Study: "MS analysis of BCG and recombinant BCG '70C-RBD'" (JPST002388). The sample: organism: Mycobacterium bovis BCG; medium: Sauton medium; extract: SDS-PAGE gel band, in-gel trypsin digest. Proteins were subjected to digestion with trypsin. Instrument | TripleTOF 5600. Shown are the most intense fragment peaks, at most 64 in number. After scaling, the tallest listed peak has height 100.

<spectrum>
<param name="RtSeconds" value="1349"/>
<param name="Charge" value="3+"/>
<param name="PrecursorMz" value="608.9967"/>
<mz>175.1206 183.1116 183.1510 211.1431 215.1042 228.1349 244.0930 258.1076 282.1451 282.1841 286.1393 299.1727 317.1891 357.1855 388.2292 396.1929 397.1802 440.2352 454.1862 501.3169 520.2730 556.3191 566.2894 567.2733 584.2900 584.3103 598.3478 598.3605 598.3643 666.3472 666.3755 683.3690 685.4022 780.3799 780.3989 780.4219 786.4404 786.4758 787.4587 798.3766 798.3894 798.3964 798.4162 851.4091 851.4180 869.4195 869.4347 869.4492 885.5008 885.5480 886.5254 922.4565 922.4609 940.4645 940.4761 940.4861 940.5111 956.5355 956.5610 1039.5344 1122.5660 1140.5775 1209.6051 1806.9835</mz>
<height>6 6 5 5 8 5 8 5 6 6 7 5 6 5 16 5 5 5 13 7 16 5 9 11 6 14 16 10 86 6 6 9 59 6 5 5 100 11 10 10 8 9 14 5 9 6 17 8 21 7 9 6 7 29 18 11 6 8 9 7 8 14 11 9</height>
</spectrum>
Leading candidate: QVADGLVDAAVTSPLAAAR
Match confidence: near certain, 99%
Modifications: none
Molecular formula: C78H133N23O27
Precursor mass error: -3.2 ppm
Share of listed intensity explained: 69%
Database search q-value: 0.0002
Residues the ladder does not order: Q1-V2, D4-L6
Peak identities: 175.1206 y1; 317.1891 y3; 388.2292 y4; 501.3169 y5; 598.3643 y6; 685.4022 y7; 786.4404 y8; 885.5008 y9; 956.5610 y10; 228.1349 b2; 299.1727 b3; 584.3103 b6; 683.3690 b7; 798.3964 b8; 869.4347 b9; 940.4761 b10; 1039.5344 b11; 1140.5775 b12; 282.1451 b3-NH3; 396.1929 b4-H2O; 397.1802 b4-NH3; 454.1862 b5-NH3; 566.2894 b6-H2O; 567.2733 b6-NH3; 666.3472 b7-NH3; 780.3799 b8-H2O; 851.4180 b9-H2O; 922.4609 b10-H2O; 1122.5660 b12-H2O; 1209.6051 b13-H2O; 183.1510 int(PL-CO); 211.1431 int(PL); 215.1042 int(VD); 244.0930 int(ADG); 258.1076 int(DAA); 282.1841 int(PLA); 286.1393 int(VAD)